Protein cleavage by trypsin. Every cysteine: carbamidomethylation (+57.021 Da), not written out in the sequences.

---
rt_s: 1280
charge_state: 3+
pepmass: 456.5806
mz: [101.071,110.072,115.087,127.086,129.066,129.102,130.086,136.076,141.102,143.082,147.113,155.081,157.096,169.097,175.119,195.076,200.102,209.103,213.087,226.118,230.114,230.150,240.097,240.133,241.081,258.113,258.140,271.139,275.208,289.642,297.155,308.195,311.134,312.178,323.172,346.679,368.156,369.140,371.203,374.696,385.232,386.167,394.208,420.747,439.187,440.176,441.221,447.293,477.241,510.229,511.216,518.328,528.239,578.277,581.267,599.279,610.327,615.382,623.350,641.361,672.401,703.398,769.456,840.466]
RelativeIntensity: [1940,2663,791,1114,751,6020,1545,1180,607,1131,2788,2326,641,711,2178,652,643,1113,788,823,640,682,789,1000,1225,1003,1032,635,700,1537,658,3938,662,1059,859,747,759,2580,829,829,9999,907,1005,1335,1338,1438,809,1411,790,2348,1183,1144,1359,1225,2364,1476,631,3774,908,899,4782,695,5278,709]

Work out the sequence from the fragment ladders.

Neutral precursor mass: 1366.720 Da, from m/z 456.5806 at charge 3+.

y ions read from the C-terminal end; the starting point is water plus a proton (19.018):
y1 147.113: +128.095 = K
y2 275.208: +128.095 = K
y4 447.293: +172.085 = tentatively A + T, order unknown
y5 518.328: +71.035 = A
y6 615.382: +97.054 = P
y7 672.401: +57.019 = G
y8 769.456: +97.055 = P
From the end of the y ladder to the whole peptide (MH+): 598.27 = residues not identified by this step

b ions in order from the N-terminus, measured from a proton (1.007):
b ion 386.167: +385.160 = residues not identified by this step
b ion 528.239: +142.072 = a mass that would fit A + A
b ion 599.279: +71.040 = A

Combined: {385.160}{142.072}APGPA{172.085}KK. These steps give only the mass of each gap.

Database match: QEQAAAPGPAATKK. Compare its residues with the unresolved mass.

The gap of 385.160 is QEQ, calculated 385.160.
The gap of 142.072 is AA, calculated 142.074.
The gap of 172.085 is AT, calculated 172.085.
Whole peptide: calculated 1366.720 Da, measured 1366.720.

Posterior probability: 99%
Explained peaks: 147.113 y1, 275.208 y2, 447.293 y4, 518.328 y5, 615.382 y6, 308.195 y6 2+, 672.401 y7, 769.456 y8, 385.232 y8 2+, 420.747 y9 2+, 386.167 b3, 528.239 b5, 599.279 b6, 129.102 y1-H2O, 130.086 y1-NH3, 240.097 b2-H2O, 241.081 b2-NH3, 368.156 b3-H2O, 369.140 b3-NH3, 440.176 b4-NH3, 510.229 b5-H2O, 511.216 b5-NH3, 581.267 b6-H2O, 101.071 a1, 230.114 a2, 115.087 internal-AA-CO, 127.086 internal-PG-CO, 141.102 internal-AP-CO, 143.082 internal-AA, 155.081 internal-PG, 169.097 internal-AP, 200.102 internal-QA, 226.118 internal-APG, 230.150 internal-TK, 240.133 internal-AAP, 271.139 internal-QAA, 297.155 internal-AAPG, 323.172 internal-APGP, 394.208 internal-PGPAA